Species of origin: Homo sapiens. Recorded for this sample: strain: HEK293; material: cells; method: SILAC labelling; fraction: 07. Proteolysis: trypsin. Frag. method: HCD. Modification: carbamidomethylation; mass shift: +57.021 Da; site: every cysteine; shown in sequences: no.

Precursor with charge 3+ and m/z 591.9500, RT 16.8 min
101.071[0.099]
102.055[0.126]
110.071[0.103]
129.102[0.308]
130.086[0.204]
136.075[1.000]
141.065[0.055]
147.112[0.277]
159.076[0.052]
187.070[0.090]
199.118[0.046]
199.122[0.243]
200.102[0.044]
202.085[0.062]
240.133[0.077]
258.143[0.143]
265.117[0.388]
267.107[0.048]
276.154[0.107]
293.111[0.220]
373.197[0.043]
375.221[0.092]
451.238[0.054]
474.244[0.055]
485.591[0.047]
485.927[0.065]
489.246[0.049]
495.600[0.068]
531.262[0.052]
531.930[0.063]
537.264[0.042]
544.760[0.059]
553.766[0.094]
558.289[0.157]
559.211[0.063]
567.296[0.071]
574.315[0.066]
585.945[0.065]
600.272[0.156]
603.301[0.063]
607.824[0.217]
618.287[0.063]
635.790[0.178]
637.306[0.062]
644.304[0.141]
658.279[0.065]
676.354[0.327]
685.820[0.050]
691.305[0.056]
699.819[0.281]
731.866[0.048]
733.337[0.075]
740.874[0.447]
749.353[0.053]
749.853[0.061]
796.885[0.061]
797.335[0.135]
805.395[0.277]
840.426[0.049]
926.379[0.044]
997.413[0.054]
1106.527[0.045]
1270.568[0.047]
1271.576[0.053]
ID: YEEHVREQQAQVEK selected as M+1 (confidence 90%)
Modifications: none
Theoretical neutral mass: 1771.8489 Da
Matched intensity: 74%
Source protein: Splicing factor 3B subunit 2 (SF3B2, Q13435)
Position in protein: 844-857
Protein's organism: Homo sapiens
Residues the ladder does not order: R6-Q9
Fragment matches:
- Imm-Y, 136.08
- y12^2, 740.87
- a2, 265.12
- y11^2, 676.35
- y1-18, 129.10
- b11^2, 699.82
- y13^2, 805.40
- y1, 147.11
- b2, 293.11
- y10^2, 607.82
- y1-17, 130.09
- b10^2, 635.79
- y9^2, 558.29
- b9^2, 600.27
- y2-18, 258.14
- Imm-E, 102.06
- y2, 276.15
- Imm-H, 110.07
- Imm-Q, 101.07
- y3, 375.22
- y5, 574.32
- b5, 658.28
- precursor-17^3, 585.95
- b4, 559.21
- b12^2 isotope, 749.85
- y13-17^2, 796.89
- b11-17^2, 691.31
- y11^3, 451.24
- b12^2, 749.35
- b10 isotope, 1271.58
- internal-EH, 267.11
- y12-18^2, 731.87
- b10, 1270.57
- internal-QA, 200.10
- y13^3, 537.26